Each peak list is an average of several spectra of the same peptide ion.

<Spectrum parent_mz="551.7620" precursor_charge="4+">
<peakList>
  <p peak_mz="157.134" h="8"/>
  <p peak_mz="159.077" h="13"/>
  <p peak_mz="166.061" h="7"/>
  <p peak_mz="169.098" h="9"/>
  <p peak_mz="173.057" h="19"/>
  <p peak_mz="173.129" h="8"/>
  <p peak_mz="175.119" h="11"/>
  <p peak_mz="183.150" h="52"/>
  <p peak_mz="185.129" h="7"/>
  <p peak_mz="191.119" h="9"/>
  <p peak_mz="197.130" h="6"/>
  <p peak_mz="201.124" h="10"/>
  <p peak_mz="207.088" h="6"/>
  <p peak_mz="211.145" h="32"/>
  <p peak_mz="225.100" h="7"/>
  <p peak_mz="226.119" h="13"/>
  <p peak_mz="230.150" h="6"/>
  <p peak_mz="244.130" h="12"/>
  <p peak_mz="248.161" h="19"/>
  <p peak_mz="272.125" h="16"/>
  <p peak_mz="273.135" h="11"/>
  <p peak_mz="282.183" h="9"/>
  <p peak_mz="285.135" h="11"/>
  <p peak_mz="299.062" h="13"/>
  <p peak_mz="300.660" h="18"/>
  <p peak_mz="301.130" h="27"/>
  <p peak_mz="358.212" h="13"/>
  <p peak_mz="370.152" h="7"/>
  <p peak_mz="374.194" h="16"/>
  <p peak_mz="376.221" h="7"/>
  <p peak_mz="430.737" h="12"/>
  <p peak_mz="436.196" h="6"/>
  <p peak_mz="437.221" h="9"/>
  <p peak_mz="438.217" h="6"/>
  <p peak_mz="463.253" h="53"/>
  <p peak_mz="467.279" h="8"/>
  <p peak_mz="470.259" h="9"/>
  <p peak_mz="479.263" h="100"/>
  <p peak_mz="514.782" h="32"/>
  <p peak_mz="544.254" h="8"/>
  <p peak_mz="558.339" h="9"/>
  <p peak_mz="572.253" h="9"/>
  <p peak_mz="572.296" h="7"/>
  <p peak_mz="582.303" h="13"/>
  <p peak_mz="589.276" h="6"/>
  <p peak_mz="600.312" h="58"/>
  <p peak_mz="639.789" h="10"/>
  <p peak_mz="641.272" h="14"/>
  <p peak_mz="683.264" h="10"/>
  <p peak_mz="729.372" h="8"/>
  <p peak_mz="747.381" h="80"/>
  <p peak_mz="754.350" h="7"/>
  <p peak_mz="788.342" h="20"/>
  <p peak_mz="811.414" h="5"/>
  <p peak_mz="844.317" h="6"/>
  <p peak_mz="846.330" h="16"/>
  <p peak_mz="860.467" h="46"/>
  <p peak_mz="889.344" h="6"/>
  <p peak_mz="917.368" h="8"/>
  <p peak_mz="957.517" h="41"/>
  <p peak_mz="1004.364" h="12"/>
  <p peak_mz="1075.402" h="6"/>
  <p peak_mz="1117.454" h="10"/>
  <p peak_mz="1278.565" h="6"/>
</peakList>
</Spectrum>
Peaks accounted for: 248.161 -> y2, 376.221 -> y3, 463.253 -> y4, 600.312 -> y5, 300.660 -> y5(2+), 747.381 -> y6, 374.194 -> y6(2+), 860.467 -> y7, 430.737 -> y7(2+), 957.517 -> y8, 479.263 -> y8(2+), 514.782 -> y9(2+), 572.296 -> y10(2+), 173.057 -> b2, 272.125 -> b3, 572.253 -> b5, 788.342 -> b7, 230.150 -> y2-H2O, 358.212 -> y3-H2O, 582.303 -> y5-H2O, 729.372 -> y6-H2O, 470.259 -> y8-H2O(2+), 244.130 -> a3, 544.254 -> a5, 169.098 -> internal-AP, 183.150 -> internal-PL-CO, 207.088 -> internal-HS-H2O, 211.145 -> internal-PL, 225.100 -> internal-HS, 273.135 -> internal-YH-CO, 282.183 -> internal-APL, 285.135 -> internal-FH, 301.130 -> internal-YH
Sequence: DGVYHCLIC[+57.0215]DAPLFHSQTK (very high)
Mods: carbamidomethylation on C9; Theoretical neutral mass: 2203.0190 Da; Explained intensity: 74%; Backbone bonds with an ion: 13 of 18; Protein: Peptide methionine sulfoxide reductase MsrB (msrB, P0A746); Taxon: Escherichia coli

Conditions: Taxon: Escherichia coli. Fragmentation method: HCD.